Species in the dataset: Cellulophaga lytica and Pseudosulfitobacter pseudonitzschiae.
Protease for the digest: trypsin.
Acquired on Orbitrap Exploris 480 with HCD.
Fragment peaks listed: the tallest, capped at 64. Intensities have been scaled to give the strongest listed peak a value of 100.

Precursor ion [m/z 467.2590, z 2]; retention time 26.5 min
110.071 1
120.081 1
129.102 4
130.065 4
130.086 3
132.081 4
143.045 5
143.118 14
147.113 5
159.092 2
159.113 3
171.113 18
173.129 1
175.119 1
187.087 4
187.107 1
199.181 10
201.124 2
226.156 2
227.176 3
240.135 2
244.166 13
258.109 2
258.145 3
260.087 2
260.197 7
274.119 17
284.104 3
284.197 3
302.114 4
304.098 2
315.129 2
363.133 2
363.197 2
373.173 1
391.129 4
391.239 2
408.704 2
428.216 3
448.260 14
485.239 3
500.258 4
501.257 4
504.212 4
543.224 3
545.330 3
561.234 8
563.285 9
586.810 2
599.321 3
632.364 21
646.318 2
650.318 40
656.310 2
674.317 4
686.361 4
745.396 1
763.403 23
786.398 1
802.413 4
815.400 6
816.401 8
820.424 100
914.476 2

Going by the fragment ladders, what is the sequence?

Given a precursor m/z of 467.2590 and a charge of 2+, the neutral mass equals 932.503 Da.

The y ions, taken from the C-terminus, build up from water plus a proton (19.018):
y1 147.113: +128.095 = K
y2 260.197: +113.084 = L/I
y3 391.239: +131.042 = M
y4 448.260: +57.021 = G
y5 563.285: +115.025 = D
y6 650.318: +87.033 = S
y7 763.403: +113.085 = L/I
y8 820.424: +57.021 = G
From the end of the y ladder to the whole peptide (MH+): 113.09 = L/I

b ions in order from the N-terminus, measured from a proton (1.007):
b2 171.113: +170.106 = a mass that would fit A + V, or G + L/I
b3 284.197: +113.084 = L/I
b ion 674.317: +390.120 = an unresolved gap
Mass difference, last b ion to MH+ minus H2O: 241.18 = a mass that would fit K + L/I

The match is the peptide IGLSDGMIK. Its calculated mass is 932.500 Da. The mass differences alone cannot distinguish L from I.

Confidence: 0.99
Identified fragments: 129.102 (y1-H2O); 130.086 (y1-NH3); 143.118 (a2); 147.113 (y1); 171.113 (b2); 173.129 (int. LS-CO); 201.124 (int. LS); 240.135 (int. GLS-H2O); 258.145 (int. GLS); 260.087 (int. SDG); 260.197 (y2); 284.197 (b3); 304.098 (int. DGM); 373.173 (int. GLSD); 391.129 (int. SDGM); 391.239 (y3); 448.260 (y4); 563.285 (y5); 650.318 (y6); 656.310 (b7-H2O); 674.317 (b7); 745.396 (y7-H2O); 763.403 (y7); 802.413 (y8-H2O); 820.424 (y8)